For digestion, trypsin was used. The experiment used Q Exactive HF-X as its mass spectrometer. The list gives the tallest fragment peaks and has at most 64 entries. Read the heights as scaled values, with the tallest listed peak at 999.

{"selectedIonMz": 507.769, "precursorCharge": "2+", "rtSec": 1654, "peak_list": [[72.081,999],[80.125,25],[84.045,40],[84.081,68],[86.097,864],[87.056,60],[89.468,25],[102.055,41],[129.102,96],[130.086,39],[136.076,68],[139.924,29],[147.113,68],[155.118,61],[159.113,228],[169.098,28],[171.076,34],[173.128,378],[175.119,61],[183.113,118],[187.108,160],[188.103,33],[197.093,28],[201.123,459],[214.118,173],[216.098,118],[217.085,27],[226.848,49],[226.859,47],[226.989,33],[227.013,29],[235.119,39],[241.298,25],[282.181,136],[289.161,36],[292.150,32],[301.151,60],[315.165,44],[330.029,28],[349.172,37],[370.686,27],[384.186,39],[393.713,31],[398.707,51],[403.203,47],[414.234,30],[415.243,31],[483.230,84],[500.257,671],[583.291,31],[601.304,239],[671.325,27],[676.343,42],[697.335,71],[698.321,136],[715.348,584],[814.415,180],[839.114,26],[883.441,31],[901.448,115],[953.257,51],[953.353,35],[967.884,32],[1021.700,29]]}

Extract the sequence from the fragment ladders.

The uncharged mass of the precursor at m/z 507.769 (2+) is 1013.523 Da.

Reading the y ions from the C-terminus, with water plus a proton (19.018) as the start:
y1 175.119: +156.101 = R
y2 289.161: +114.042 = N
y3 403.203: +114.042 = N
y4 500.257: +97.054 = P
y5 601.304: +101.047 = T
y6 715.348: +114.044 = N
y7 814.415: +99.067 = V
y8 901.448: +87.033 = S
From the last y ion to the whole peptide (MH+): 113.08 = L/I

b ions, from the N-terminus, starting at a proton (1.007):
b2 201.123: +200.116 = a gap that fits L/I + S, or T + V (order open)
b4 414.234: +213.111 = a gap that fits G + R, or N + V (order open)

We match the spectrum to LSVNTPNNR, calculated mass 1013.525 Da. The masses do not tell L from I, so that choice is not read from the ladders.

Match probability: 99%
Fragment ions: imm(V) 72.081; imm(L/I) 86.097; imm(N) 87.056; internal SV-CO 159.113; internal SV-H2O 169.098; a2 173.128; y1 175.119; b2-H2O 183.113; internal SV 187.108; internal NT-CO 188.103; b2 201.123; internal VN 214.118; internal NT 216.098; b3-H2O 282.181; y2 289.161; y5-H2O²⁺ 292.150; internal SVN 301.151; internal VNT 315.165; y6-H2O²⁺ 349.172; y7-H2O²⁺ 398.707; y3 403.203; b4 414.234; y4-NH3 483.230; y4 500.257; y5-H2O 583.291; y5 601.304; y6-H2O 697.335; y6-NH3 698.321; y6 715.348; y7 814.415; y8-H2O 883.441; y8 901.448